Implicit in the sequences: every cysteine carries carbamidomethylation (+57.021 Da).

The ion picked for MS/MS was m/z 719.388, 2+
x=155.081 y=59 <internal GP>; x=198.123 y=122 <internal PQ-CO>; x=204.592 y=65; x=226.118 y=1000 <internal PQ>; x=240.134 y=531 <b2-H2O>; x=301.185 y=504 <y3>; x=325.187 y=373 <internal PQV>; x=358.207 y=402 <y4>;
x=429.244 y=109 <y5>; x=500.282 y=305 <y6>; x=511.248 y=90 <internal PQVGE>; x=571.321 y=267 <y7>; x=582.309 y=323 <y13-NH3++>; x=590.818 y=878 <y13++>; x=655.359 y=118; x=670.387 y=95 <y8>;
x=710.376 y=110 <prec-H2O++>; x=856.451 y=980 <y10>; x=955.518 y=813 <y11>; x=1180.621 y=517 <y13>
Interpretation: EKPQVGEVAAAGPGK
Confidence: 99%
Share of listed intensity explained: 98%; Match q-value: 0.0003; Observed mass: 1436.761 Da; Order not fixed by the main ion series: E1-K2, P3-Q4, G6-E7, P13-K15

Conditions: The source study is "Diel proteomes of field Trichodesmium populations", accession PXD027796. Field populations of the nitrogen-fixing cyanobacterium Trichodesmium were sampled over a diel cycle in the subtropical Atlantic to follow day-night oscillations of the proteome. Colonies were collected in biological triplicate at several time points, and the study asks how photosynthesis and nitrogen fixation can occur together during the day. Hand-picked colonies rinsed in filtered seawater, collected on 0.2 µm filters and flash frozen; SDS protein extraction, tube-gel trypsin digestion; 4 h C18 nanoLC gradient on a Q Exactive HF, MS1 m/z 380-1280, data-dependent acquisition. Sample conditions: organism: Trichodesmium; material: colonies of mixed morphology; setting: open ocean surface, subtropical Atlantic; extract: SDS protein extract, tryptic digest. Protein digestion was performed with trypsin. The measurements were made on Q Exactive HF.